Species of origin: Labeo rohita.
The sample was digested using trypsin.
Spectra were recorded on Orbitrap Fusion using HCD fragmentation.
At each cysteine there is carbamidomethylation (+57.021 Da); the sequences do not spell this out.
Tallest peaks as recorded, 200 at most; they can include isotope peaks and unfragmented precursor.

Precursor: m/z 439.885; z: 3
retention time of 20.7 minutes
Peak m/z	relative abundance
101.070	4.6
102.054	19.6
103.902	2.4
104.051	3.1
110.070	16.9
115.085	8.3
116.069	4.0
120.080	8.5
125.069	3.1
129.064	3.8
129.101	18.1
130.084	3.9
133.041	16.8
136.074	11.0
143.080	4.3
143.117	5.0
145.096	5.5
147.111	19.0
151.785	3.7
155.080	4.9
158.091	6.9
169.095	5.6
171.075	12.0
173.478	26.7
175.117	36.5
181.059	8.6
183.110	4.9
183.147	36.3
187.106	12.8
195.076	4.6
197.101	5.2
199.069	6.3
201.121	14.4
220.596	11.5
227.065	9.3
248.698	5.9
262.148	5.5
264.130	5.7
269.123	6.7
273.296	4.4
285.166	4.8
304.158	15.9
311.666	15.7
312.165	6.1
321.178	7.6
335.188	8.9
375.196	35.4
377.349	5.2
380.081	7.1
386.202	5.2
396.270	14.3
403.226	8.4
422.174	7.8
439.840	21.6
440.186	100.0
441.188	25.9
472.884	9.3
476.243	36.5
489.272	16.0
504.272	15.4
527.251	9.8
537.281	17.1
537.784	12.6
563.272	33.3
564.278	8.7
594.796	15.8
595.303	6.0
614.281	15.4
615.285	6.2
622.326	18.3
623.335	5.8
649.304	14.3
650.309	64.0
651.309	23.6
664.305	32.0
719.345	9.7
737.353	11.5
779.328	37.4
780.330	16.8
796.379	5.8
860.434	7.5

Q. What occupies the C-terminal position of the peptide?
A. R = arginine.

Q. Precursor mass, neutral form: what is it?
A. It comes to 1316.633 Da, via (m/z − 1.00728) × 3.

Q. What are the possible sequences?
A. EDGRPISSTAER (0.99)

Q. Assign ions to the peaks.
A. a1 = 102.054; y1-NH3 = 158.091; y1 = 175.117; b4-H2O++ = 220.596; b2-H2O = 227.065; b5-H2O++ = 269.123; y2 = 304.158; y3 = 375.196; y4 = 476.243; y10++ = 537.281; y10++ isotope = 537.784; y5 = 563.272; y5 isotope = 564.278; y11++ = 594.796; y11++ isotope = 595.303; y6 = 650.309; y6 isotope = 651.309; b7-H2O = 737.353; y8 = 860.434

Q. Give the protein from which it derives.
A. Basement membrane-specific heparan sulfate proteoglycan core-like protein (ROHU_029862, A0A498LVR7), residues 1627 to 1638; the same sequence is also encoded elsewhere (other genes: 1).

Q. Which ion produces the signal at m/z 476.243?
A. Identity of m/z 476.243: y4 - the last 4 residues (TAER), charge 1+.

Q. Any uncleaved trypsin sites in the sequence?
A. None present.